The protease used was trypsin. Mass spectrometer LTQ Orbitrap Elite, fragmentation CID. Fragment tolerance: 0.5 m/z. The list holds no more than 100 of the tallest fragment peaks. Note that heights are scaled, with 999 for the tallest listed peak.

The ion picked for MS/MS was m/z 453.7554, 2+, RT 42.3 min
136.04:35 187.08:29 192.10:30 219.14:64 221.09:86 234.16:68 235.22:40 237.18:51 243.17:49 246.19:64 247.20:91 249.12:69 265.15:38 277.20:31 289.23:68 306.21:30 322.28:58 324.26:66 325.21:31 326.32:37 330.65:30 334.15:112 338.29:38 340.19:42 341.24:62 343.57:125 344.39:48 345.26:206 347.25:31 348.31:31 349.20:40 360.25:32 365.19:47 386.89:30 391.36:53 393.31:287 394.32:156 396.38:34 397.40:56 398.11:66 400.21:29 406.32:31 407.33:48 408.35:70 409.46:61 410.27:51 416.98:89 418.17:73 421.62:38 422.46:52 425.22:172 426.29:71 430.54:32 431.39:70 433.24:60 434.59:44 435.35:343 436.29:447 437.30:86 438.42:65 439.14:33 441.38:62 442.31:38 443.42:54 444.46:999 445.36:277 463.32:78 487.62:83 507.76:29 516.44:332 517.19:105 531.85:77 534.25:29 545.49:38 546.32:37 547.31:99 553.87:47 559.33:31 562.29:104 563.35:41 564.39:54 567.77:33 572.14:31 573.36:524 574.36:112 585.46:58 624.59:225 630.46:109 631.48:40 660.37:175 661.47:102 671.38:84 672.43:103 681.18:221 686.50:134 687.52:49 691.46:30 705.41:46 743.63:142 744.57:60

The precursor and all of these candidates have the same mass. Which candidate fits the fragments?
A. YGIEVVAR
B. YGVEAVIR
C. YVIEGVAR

Option: A; peptide: YGIEVVAR. Compare the matched b and y ions: 12 for A, 5 for B and 6 for C.

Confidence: firm
Identified fragments: y4 444.46 | y5 573.36 | y4 iso1 445.36 | y3 345.26 | y7 743.63 | y6 686.50 | b3 334.15 | y5 iso1 574.36 | b5 562.29 | b2 221.09 | b4 463.32 | y2 246.19 | y7 iso1 744.57 | y6 iso1 687.52 | b5 iso1 563.35 | a3 306.21